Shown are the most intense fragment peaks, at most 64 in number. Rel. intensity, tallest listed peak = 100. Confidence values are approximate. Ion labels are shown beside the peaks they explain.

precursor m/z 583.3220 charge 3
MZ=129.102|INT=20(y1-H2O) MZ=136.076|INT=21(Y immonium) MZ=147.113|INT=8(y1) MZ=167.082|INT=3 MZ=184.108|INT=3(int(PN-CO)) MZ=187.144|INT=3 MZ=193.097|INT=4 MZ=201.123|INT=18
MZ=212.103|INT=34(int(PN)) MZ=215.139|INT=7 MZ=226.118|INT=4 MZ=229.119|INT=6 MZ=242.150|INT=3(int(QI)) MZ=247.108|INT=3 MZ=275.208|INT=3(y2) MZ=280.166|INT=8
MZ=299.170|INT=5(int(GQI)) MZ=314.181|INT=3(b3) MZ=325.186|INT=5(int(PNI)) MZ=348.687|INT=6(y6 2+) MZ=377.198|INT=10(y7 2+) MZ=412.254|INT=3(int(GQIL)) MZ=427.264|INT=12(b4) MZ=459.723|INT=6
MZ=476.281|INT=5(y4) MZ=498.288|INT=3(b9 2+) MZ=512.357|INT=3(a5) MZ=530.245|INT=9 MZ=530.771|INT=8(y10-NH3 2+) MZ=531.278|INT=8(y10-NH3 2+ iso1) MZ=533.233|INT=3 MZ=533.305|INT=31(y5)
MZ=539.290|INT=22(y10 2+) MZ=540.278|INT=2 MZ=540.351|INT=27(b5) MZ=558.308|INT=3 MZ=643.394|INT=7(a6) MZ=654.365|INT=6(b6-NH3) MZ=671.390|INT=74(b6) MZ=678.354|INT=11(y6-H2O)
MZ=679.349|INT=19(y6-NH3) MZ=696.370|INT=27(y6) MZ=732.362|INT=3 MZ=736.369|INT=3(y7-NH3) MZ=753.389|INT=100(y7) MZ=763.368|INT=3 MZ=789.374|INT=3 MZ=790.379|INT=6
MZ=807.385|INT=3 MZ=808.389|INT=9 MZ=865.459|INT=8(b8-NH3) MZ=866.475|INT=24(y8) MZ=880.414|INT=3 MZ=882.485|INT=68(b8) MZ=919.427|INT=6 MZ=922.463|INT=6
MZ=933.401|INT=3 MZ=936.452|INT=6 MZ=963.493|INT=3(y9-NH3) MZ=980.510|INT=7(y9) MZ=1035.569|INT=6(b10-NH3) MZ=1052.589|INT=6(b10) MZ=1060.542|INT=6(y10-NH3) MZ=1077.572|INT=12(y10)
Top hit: KGQILMPNIGYGSNKK
ID confidence: 0.99
Not ruled out: -
Molecular formula: C77H130N22O22S; Calculated monoisotopic mass: 1746.9451 Da; Error: -0.5 ppm; Share of listed intensity explained: 83%; Cleavages seen: 12 of 15; Neutral mass: 1746.944 Da; Order taken from the database: K1-Q3, S13-N14

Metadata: Sample source (organism): Homo sapiens. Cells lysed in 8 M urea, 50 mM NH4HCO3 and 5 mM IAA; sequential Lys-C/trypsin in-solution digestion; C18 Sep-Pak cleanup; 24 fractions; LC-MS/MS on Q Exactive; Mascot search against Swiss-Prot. The sample: run type: fraction series; strain: Hep3B; material: cells; health: hepatocellular carcinoma; method: Q Exactive, data-dependent LC-MS/MS; fraction: fraction 17. Fragmentation = HCD.